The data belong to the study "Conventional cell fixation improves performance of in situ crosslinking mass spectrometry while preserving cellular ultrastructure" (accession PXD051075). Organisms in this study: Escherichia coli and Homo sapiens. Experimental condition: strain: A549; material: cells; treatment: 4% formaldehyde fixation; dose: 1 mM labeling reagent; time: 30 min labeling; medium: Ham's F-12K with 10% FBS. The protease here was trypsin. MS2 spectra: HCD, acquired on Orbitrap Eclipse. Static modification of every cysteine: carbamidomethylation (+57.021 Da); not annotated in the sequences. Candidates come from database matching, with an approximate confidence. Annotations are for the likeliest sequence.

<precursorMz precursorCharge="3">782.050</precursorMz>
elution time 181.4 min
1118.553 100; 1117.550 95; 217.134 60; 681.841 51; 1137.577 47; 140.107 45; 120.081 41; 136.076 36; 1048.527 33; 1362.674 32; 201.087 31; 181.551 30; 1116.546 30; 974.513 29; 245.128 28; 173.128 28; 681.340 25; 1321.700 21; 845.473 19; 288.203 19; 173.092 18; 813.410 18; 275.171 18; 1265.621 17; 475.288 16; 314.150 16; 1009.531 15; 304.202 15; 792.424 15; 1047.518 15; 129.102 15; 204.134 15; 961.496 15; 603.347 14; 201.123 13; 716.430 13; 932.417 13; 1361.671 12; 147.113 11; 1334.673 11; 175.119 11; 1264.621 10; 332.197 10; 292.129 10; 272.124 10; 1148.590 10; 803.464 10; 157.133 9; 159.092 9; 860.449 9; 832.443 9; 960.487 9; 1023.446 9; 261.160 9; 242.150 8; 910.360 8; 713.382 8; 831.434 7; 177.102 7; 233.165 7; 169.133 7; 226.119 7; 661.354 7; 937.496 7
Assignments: y1-H2O (129.102) | imm(Y) (136.076) | y1 (147.113) | a2 (173.092) | b2 (201.087) | y2 (204.134) | int. LAG (242.150) | b3 (272.124) | y3 (275.171) | y5 (475.288) | y6 (603.347) | y11²⁺ (661.354) | y7 (716.430) | y8 (845.473) | b8 (910.360) | y9 (974.513) | b9 (1023.446) | y10 (1137.577) | y11 (1321.700)
Assignment: AEAESMYQIK[Propionyl]YEELQSLAGK - 0.90
Modifications: propionylation on K10 | Chemical formula: C103H162N24O36S | Intensity explained: 26% | Bonds covered: 13 of 19 | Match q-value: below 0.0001 | Protein match: Keratin, type II cytoskeletal 8 (KRT8, P05787) | Precursor neutral mass: 2343.128 Da | Stretches of unproven order: A1-E2, E4-Q8, S16-L17